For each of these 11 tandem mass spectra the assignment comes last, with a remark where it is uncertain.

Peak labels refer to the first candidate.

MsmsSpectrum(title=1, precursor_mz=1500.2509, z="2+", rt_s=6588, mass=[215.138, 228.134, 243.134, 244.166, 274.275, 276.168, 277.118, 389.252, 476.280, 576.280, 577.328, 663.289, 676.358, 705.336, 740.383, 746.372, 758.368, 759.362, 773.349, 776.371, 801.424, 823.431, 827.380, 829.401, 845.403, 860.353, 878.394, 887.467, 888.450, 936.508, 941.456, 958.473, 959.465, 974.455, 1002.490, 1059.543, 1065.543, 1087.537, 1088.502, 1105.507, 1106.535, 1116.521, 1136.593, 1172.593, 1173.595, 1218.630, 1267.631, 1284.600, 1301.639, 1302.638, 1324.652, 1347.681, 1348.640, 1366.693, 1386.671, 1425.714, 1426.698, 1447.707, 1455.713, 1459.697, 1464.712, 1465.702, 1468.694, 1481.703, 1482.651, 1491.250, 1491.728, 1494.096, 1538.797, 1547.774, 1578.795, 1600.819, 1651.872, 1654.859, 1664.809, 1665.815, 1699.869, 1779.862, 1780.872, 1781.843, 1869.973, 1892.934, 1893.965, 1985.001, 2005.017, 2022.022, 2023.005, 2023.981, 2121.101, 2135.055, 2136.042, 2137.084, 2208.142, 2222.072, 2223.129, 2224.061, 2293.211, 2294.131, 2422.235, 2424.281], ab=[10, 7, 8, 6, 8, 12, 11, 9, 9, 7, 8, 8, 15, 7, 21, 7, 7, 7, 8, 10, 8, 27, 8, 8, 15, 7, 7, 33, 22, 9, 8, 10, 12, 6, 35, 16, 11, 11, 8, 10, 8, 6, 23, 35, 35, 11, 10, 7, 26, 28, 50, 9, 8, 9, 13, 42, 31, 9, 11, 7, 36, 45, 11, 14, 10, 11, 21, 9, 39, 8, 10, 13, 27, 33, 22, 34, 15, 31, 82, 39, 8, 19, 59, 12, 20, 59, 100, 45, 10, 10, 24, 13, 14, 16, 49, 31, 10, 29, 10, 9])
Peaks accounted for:
276.168,y(2)
389.252,y(3)
676.358,y(6)
823.431,y(7)
936.508,y(8)
1065.543,y(9)
1136.593,y(10)
1267.631,y(11)
1324.652,y(12)
1425.714,y(13)
1538.797,y(14)
1651.872,y(15)
1893.965,y(17)
2022.022,y(18)
2121.101,y(19)
2208.142,y(20)
277.118,b(2)
663.289,b(6)
878.394,b(8)
1105.507,b(10)
2005.017,y(18)-NH3
773.349,b(7)-H2O
959.465,b(9)-H2O
1088.502,b(10)-NH3
1491.250,precursor-NH3^2+
Best hit: FEVEASQSVQLELLTGMAEIFGTELTR as its M+1 isotope (0.90)

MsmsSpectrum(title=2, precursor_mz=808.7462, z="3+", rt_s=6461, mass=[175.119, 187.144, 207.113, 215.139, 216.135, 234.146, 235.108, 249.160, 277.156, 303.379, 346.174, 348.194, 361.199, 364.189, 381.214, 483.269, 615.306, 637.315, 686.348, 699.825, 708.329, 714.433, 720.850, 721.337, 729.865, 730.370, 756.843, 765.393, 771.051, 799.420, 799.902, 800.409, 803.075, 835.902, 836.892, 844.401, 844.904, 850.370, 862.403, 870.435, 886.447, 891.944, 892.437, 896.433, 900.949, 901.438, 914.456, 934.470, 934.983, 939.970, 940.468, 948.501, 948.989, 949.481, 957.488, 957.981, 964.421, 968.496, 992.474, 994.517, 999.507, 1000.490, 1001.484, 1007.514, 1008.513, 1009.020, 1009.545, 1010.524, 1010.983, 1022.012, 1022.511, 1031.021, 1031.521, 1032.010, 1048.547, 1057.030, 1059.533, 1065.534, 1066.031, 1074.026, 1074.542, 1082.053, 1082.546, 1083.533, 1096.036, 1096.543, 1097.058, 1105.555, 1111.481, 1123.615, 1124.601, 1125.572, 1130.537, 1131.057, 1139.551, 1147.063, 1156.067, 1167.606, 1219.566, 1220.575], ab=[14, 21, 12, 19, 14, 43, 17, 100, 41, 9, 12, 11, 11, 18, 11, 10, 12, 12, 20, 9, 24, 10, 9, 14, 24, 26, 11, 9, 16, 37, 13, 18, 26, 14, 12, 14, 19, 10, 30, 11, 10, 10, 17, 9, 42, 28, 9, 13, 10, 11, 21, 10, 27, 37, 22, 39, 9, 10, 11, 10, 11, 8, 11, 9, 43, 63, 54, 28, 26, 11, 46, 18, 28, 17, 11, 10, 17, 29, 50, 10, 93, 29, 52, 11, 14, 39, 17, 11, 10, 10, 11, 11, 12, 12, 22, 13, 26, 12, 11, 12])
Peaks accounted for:
234.146,y(2)
381.214,y(3)
615.306,y(5)
686.348,y(6)
799.420,y(7)
1123.615,y(10)
844.401,y(15)^2+
900.949,y(16)^2+
957.488,y(17)^2+
1031.021,y(18)^2+
1074.542,y(19)^2+
1156.067,y(20)^2+
771.051,y(20)^3+
277.156,b(2)
364.189,b(3)
216.135,y(2)-H2O
835.902,y(15)-NH3^2+
891.944,y(16)-H2O^2+
892.437,y(16)-NH3^2+
948.501,y(17)-H2O^2+
948.989,y(17)-NH3^2+
1022.012,y(18)-H2O^2+
1022.511,y(18)-NH3^2+
1065.534,y(19)-H2O^2+
1066.031,y(19)-NH3^2+
1147.063,y(20)-H2O^2+
346.174,b(3)-H2O
249.160,a(2)
803.075,precursor-NH3^3+
348.194,internal SFL
844.904,y(15)^2+ M+1
957.981,y(17)^2+ M+1
1031.521,y(18)^2+ M+1
Best hit: LYSFLLNDSPLNPLLASFFSK plus a calcium ion in place of two protons (+37.947 Da), site not determined (0.90)

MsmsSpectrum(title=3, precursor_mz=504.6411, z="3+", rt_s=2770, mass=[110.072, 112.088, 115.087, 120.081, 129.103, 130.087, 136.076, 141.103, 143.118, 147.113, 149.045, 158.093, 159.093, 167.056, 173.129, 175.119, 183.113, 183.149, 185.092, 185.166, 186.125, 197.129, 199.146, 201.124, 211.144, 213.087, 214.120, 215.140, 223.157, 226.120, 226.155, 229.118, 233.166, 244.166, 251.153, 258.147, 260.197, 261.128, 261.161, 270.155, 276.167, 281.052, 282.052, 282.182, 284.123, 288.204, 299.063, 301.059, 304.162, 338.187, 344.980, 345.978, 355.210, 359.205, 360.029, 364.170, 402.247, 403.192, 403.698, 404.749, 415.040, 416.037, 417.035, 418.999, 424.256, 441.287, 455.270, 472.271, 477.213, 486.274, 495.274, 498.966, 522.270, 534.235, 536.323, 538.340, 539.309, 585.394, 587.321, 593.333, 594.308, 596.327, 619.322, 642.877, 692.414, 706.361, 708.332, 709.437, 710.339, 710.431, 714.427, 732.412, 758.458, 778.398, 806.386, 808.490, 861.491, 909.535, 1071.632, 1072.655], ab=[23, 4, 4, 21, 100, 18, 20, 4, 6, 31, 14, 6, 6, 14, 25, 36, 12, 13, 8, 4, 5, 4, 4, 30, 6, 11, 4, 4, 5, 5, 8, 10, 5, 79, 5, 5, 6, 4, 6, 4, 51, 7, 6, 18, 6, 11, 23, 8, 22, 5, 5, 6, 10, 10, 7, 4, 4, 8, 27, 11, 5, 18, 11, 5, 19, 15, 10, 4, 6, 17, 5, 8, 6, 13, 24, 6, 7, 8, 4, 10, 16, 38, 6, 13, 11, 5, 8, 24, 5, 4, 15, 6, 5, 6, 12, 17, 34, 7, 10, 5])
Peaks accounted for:
147.113,y(1)
244.166,y(2)
585.394,y(4)
714.427,y(5)
861.491,y(6)
1071.632,y(8)
536.323,y(8)^2+
593.333,y(9)^2+
642.877,y(10)^2+
692.414,y(11)^2+
441.287,b(4)
538.340,b(5)
129.103,y(1)-H2O
130.087,y(1)-NH3
226.155,y(2)-H2O
211.144,b(2)-NH3
424.256,b(4)-NH3
261.161,b(5)-NH3^2+
909.535,b(8)-H2O
455.270,b(8)-H2O^2+
498.966,precursor-NH3^3+
112.088,imm(R-NH3)
120.081,imm(F)
Best hit: KVVNPLFEK(cam)RPK (0.55); or KVVNPLFE(cam)KRPK (0.20)

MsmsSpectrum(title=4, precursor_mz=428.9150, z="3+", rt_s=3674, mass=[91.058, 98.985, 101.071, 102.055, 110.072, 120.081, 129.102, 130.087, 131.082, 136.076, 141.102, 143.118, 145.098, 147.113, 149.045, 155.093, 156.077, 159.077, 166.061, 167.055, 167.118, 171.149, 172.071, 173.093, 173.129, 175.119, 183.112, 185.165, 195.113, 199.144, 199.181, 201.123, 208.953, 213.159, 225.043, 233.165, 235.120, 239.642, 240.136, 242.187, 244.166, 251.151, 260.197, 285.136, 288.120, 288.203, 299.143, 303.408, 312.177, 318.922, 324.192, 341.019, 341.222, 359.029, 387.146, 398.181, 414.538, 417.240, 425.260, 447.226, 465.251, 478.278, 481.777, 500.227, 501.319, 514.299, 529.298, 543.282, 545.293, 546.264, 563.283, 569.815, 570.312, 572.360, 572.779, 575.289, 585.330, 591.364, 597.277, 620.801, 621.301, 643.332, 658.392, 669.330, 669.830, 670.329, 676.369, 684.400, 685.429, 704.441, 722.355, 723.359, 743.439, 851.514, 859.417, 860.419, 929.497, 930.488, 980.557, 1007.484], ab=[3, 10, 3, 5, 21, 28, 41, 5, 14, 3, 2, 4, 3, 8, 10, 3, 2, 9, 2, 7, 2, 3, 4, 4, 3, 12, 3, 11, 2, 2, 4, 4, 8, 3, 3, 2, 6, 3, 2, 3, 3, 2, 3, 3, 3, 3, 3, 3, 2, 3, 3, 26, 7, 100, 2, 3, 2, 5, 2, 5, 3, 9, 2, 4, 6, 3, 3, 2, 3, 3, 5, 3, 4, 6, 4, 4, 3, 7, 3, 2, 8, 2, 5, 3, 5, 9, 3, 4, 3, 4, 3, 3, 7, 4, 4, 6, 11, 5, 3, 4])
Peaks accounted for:
147.113,y(1)
244.166,y(2)
529.298,y(9)^2+
341.222,b(3)
478.278,b(4)
239.642,b(4)^2+
743.439,b(6)
569.815,b(10)^2+
129.102,y(1)-H2O
130.087,y(1)-NH3
324.192,y(3)-NH3
143.118,a(1)
110.072,imm(H)
570.312,b(10)^2+ M+1
Best hit: (cam)-IGIHHKNSPPK (0.35)

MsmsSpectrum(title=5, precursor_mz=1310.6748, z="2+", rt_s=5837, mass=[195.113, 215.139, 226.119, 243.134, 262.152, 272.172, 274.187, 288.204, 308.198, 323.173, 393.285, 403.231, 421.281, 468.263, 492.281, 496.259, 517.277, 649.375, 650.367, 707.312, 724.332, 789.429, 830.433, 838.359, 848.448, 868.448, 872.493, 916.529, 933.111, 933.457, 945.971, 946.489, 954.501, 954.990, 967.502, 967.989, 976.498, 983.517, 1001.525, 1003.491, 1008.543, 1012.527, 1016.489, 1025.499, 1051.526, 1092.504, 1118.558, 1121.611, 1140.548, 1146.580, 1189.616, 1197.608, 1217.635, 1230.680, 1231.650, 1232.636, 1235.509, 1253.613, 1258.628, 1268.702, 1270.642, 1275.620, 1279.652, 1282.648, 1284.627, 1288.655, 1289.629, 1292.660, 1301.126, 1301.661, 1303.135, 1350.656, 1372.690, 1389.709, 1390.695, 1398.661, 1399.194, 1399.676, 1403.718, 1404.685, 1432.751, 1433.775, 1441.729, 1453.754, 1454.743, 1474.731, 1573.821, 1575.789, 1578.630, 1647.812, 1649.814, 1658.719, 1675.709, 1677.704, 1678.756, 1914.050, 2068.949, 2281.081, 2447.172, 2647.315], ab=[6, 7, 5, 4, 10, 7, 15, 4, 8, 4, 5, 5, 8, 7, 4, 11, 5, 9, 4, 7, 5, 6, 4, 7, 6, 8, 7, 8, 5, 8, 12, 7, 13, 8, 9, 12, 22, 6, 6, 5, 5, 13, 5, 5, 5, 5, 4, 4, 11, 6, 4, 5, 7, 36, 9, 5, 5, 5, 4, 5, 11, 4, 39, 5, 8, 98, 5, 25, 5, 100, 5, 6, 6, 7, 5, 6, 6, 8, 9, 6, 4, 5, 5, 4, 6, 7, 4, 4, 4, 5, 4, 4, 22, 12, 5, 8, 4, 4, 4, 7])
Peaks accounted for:
274.187,y(2)
403.231,y(3)
872.493,y(7)
1001.525,y(8)
1403.718,y(12)
1474.731,y(13)
1573.821,y(14)
1914.050,y(17)
707.312,b(6)
1146.580,b(10)
1217.635,b(11)
983.517,y(8)-H2O
1231.650,y(10)-H2O
1288.655,y(11)-H2O
1289.629,y(11)-NH3
1025.499,y(18)-NH3^2+
1454.743,b(14)-H2O
1301.661,precursor-H2O^2+
226.119,internal APG
Best hit: INNVIDNLIVAPGTFEVQIEEVR with a potassium ion in place of a proton (+37.956 Da); the site is not settled (0.40)

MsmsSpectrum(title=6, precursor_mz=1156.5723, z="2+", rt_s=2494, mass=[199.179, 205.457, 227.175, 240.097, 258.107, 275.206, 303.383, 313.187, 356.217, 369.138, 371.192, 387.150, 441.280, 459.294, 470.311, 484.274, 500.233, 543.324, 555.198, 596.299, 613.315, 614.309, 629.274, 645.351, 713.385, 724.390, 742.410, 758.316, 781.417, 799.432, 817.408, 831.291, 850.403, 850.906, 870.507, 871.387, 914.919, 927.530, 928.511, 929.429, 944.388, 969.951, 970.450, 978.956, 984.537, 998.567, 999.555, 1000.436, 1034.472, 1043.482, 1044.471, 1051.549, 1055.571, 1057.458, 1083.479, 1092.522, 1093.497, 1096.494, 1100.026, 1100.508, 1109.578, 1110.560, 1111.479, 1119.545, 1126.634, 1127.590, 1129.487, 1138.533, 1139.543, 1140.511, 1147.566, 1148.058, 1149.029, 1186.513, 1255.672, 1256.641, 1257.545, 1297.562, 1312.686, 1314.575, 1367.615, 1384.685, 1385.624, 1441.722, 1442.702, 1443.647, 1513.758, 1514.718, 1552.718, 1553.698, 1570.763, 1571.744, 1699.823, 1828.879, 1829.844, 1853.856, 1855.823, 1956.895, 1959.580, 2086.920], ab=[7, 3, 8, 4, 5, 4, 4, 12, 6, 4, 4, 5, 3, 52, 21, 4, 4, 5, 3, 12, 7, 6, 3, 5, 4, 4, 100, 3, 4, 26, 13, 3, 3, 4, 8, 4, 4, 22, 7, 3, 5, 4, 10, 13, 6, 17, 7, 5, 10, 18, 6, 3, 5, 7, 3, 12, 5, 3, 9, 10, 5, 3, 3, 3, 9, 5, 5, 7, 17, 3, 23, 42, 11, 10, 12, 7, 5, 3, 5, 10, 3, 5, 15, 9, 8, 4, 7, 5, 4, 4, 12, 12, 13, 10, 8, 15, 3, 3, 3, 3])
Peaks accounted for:
275.206,y(2)
459.294,y(4)
645.351,y(6)
742.410,y(7)
870.507,y(8)
927.530,y(9)
998.567,y(10)
1126.634,y(11)
1312.686,y(12)
1441.722,y(13)
1570.763,y(14)
1699.823,y(15)
850.403,y(15)^2+
1828.879,y(16)
914.919,y(16)^2+
1956.895,y(17)
978.956,y(17)^2+
1043.482,y(18)^2+
1100.026,y(19)^2+
227.175,b(2)
356.217,b(3)
484.274,b(4)
613.315,b(5)
871.387,b(7)
1000.436,b(8)
1186.513,b(9)
1314.575,b(10)
1385.624,b(11)
1853.856,b(16)
441.280,y(4)-H2O
724.390,y(7)-H2O
1109.578,y(11)-NH3
969.951,y(17)-H2O^2+
970.450,y(17)-NH3^2+
1034.472,y(18)-H2O^2+
596.299,b(5)-NH3
1297.562,b(10)-NH3
1367.615,b(11)-H2O
1552.718,b(13)-H2O
1553.698,b(13)-NH3
199.179,a(2)
1147.566,precursor-H2O^2+
1148.058,precursor-NH3^2+
240.097,internal EQ-H2O
258.107,internal EQ
313.187,internal PSK
369.138,internal EQE-H2O
371.192,internal LEQ
387.150,internal EQE
500.233,internal LEQE
850.906,y(15)^2+ M+1
Best hit: ILEQEEEEE(cam)QAGKPGEPSKK (0.45); or ILEQEEEE(cam)EQAGKPGEPSKK (0.25)

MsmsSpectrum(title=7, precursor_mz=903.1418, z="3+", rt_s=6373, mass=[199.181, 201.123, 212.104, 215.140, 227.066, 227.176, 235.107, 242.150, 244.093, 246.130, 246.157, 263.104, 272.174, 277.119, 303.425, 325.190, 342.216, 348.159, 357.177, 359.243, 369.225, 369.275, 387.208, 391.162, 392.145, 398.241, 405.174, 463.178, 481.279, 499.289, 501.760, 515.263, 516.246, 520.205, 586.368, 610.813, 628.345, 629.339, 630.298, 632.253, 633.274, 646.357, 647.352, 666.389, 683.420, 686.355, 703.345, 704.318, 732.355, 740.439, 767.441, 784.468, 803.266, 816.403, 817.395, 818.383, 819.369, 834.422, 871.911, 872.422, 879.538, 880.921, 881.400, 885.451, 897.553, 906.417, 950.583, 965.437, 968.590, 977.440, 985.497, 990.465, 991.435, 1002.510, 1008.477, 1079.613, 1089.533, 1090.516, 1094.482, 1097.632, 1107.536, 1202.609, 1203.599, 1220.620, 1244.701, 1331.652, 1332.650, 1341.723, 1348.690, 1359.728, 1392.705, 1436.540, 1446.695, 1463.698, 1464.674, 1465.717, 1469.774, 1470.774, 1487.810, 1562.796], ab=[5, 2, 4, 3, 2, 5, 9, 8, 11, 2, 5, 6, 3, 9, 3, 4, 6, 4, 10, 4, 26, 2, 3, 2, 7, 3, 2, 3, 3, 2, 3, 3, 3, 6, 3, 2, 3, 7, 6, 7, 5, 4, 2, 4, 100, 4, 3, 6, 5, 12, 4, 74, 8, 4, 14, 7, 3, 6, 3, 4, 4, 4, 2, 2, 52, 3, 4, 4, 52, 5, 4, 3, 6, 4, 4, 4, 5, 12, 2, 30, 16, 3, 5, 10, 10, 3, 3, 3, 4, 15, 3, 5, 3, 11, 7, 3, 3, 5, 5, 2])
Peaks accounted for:
246.157,y(2)
359.243,y(3)
586.368,y(5)
683.420,y(6)
342.216,y(6)^2+
784.468,y(7)
897.553,y(8)
968.590,y(9)
1097.632,y(10)
1244.701,y(11)
1359.728,y(12)
227.176,b(2)
398.241,b(4)
499.289,b(5)
646.357,b(6)
834.422,b(8)
1008.477,b(9)
1107.536,b(10)
1220.620,b(11)
1348.690,b(12)
1463.698,b(13)
666.389,y(6)-NH3
767.441,y(7)-NH3
879.538,y(8)-H2O
950.583,y(9)-H2O
1079.613,y(10)-H2O
1341.723,y(12)-H2O
1469.774,y(13)-H2O
1470.774,y(13)-NH3
481.279,b(5)-H2O
628.345,b(6)-H2O
629.339,b(6)-NH3
686.355,b(7)-NH3
816.403,b(8)-H2O
817.395,b(8)-NH3
990.465,b(9)-H2O
991.435,b(9)-NH3
1089.533,b(10)-H2O
1090.516,b(10)-NH3
1202.609,b(11)-H2O
1203.599,b(11)-NH3
1331.652,b(12)-NH3
1446.695,b(13)-NH3
199.181,a(2)
212.104,internal PN
215.140,internal LT
235.107,internal DF-CO
242.150,internal LQ
244.093,internal QD
263.104,internal DF
277.119,internal FE
325.190,internal PNL
348.159,internal FEA
357.177,internal LQD
387.208,internal C(pam)VL
391.162,internal QDF
392.145,internal DFE
515.263,internal C(pam)VLQ
520.205,internal QDFE
1332.650,b(12)-NH3 M+1
Best hit: ILGNTFGMC(pam)VLQDFEALTPNLLAR (0.90)

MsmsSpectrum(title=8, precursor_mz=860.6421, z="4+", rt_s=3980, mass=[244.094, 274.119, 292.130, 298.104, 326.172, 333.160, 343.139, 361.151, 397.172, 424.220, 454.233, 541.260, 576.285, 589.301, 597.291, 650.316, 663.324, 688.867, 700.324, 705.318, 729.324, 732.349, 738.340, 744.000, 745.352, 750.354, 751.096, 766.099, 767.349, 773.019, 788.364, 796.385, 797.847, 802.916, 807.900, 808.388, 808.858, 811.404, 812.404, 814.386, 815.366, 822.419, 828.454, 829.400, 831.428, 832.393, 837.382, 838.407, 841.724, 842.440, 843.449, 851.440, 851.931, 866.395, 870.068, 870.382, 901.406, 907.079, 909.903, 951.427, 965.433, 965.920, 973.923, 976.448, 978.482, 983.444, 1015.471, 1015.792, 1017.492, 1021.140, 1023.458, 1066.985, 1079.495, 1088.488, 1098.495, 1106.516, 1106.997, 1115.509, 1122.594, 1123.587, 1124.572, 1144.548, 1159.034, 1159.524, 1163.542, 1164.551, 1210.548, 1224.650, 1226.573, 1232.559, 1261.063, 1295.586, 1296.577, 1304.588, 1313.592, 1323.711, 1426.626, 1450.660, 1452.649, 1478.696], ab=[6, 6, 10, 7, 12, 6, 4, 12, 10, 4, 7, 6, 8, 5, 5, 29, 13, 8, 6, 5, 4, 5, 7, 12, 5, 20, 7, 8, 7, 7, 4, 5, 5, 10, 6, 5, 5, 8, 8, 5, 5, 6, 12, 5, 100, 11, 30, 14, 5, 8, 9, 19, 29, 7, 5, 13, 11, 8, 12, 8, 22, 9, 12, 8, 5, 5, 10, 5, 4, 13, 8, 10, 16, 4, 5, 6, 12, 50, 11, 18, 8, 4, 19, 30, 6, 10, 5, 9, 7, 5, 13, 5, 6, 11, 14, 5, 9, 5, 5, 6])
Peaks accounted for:
576.285,y(4)
663.324,y(5)
750.354,y(6)
837.382,y(7)
965.433,y(8)
1079.495,y(9)
1226.573,y(10)
1313.592,y(11)
1450.660,y(12)
866.395,y(14)^2+
909.903,y(15)^2+
973.923,y(16)^2+
1023.458,y(17)^2+
1066.985,y(18)^2+
1115.509,y(19)^2+
744.000,y(19)^3+
1159.034,y(20)^2+
773.019,y(20)^3+
1232.559,y(21)^2+
1261.063,y(22)^2+
1304.588,y(23)^2+
870.068,y(23)^3+
1021.140,y(27)^3+
292.130,b(3)
589.301,b(6)
832.393,b(8)
976.448,b(10)
1210.548,b(12)
732.349,y(6)-H2O
1295.586,y(11)-H2O
1296.577,y(11)-NH3
1106.516,y(19)-H2O^2+
1106.997,y(19)-NH3^2+
274.119,b(3)-H2O
361.151,b(4)-H2O
814.386,b(8)-H2O
815.366,b(8)-NH3
901.406,b(9)-H2O
1098.495,b(21)-H2O^2+
244.094,internal DQ
326.172,internal PLD
454.233,internal PLDQ
541.260,internal PLDQS
Best hit: FGSSPLDQSGFSPSVQSH(cam)SHSFNQSSSSQWR (0.45); or FGSSPLDQSGFSPSVQSHSH(cam)SFNQSSSSQWR (0.30)

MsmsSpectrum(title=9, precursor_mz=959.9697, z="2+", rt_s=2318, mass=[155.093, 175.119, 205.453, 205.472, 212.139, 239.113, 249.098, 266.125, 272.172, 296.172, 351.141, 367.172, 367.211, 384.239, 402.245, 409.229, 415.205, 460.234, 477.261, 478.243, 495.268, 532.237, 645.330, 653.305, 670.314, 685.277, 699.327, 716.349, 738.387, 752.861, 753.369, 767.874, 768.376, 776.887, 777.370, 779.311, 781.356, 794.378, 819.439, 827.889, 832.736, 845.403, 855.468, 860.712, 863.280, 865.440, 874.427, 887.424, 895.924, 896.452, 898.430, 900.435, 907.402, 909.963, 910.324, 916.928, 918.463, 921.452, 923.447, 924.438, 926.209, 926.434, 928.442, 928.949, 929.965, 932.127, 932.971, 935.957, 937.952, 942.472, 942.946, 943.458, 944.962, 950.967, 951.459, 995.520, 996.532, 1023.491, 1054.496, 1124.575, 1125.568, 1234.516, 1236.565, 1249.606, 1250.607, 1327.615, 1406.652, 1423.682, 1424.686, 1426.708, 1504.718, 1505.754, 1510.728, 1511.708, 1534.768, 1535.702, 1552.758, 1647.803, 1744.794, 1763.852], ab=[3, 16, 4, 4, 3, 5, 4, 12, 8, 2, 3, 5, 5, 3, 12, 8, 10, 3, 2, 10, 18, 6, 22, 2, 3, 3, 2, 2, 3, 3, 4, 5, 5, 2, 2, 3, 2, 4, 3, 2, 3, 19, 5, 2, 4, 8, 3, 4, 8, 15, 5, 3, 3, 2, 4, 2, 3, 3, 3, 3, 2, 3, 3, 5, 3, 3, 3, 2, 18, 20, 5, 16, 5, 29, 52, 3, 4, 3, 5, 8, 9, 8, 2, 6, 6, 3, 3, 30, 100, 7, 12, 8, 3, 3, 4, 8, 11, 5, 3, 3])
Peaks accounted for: no ion series assigned
Best hit: none found

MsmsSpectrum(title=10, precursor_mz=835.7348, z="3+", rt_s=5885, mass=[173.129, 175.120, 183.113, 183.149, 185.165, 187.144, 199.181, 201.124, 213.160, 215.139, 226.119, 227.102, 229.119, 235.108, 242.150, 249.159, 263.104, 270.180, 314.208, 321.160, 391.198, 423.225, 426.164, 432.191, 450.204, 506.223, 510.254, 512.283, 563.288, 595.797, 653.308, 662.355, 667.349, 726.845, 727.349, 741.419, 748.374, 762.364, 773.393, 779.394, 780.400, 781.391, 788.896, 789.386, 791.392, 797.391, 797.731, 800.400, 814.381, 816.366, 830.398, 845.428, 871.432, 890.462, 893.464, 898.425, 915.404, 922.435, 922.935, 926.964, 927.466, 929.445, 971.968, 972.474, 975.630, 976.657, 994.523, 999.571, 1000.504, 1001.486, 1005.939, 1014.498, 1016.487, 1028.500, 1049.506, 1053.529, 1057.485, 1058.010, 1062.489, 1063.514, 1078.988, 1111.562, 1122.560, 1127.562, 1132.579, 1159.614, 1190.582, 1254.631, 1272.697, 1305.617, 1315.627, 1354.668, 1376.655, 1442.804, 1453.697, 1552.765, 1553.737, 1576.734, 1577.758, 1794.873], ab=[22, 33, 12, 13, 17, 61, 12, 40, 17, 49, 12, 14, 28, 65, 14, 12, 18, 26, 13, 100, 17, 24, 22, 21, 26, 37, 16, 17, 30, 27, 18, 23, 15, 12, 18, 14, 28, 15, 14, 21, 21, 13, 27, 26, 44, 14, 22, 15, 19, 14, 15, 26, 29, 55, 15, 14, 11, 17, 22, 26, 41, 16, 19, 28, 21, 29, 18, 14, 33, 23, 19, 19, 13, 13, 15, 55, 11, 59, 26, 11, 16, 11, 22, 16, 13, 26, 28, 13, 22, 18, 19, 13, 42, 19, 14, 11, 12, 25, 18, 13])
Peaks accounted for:
321.160,y(2)
450.204,y(3)
563.288,y(4)
662.355,y(5)
791.392,y(6)
890.462,y(7)
1053.529,y(8)
1190.582,y(9)
595.797,y(9)^2+
1305.617,y(10)
653.308,y(10)^2+
1376.655,y(11)
788.896,y(13)^2+
845.428,y(14)^2+
926.964,y(15)^2+
1000.504,y(16)^2+
1058.010,y(17)^2+
748.374,y(18)^3+
263.104,b(2)
391.198,b(3)
506.223,b(4)
816.366,b(6)
929.445,b(7)
1016.487,b(8)
1315.627,b(11)
726.845,b(12)^2+
922.435,b(15)^2+
971.968,b(16)^2+
1028.500,b(17)^2+
432.191,y(3)-H2O
773.393,y(6)-H2O
1049.506,y(17)-NH3^2+
1111.562,b(9)-H2O
235.108,a(2)
173.129,internal LS-CO
183.113,internal LS-H2O
185.165,internal VL-CO
201.124,internal LS
213.160,internal VL
229.119,internal VE
314.208,internal LSI
426.164,internal DFY
727.349,b(12)^2+ M+1
922.935,b(15)^2+ M+1
927.466,y(15)^2+ M+1
972.474,b(16)^2+ M+1
Best hit: DFKDFYLSIADHYVEVLEC(pam)K (0.75)

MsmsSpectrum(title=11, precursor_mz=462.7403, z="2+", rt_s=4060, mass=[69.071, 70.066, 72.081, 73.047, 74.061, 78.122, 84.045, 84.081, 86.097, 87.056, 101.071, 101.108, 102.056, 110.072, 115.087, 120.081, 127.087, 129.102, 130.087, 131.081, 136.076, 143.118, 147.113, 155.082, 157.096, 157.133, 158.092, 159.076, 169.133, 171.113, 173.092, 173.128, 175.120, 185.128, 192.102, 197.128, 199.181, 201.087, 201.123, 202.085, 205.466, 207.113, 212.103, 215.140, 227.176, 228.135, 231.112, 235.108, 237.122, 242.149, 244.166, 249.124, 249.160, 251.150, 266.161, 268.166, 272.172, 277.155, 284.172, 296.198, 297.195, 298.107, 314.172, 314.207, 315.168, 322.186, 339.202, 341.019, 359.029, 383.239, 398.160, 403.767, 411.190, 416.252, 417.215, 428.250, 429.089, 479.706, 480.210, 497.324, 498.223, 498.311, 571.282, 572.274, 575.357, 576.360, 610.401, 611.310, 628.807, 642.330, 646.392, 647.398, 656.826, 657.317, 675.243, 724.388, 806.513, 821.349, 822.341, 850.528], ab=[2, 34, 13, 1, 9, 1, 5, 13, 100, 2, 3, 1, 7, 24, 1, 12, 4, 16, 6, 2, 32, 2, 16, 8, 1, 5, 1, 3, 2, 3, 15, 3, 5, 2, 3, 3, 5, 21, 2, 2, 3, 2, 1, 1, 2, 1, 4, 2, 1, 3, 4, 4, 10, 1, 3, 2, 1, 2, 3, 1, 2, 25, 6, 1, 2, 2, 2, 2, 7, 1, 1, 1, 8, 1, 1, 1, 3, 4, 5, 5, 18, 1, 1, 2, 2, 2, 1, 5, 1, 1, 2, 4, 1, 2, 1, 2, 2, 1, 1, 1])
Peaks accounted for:
147.113,y(1)
298.107,y(2)
411.190,y(3)
498.223,y(4)
611.310,y(5)
724.388,y(6)
201.087,b(2)
314.172,b(3)
129.102,y(1)-H2O
130.087,y(1)-NH3
480.210,y(4)-H2O
173.092,a(2)
296.198,internal IIS-H2O
314.207,internal IIS
84.045,imm(E-H2O)
84.081,imm(K-NH3)
86.097,imm(L/I)
101.108,imm(K)
102.056,imm(E)
Best hit: AEIISLC(triox)K (0.90)

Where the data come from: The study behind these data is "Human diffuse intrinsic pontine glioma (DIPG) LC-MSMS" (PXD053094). The sample is from Homo sapiens. Peptides were produced with trypsin as the protease. The fragmentation method was HCD, and the measurements were made on Q Exactive HF.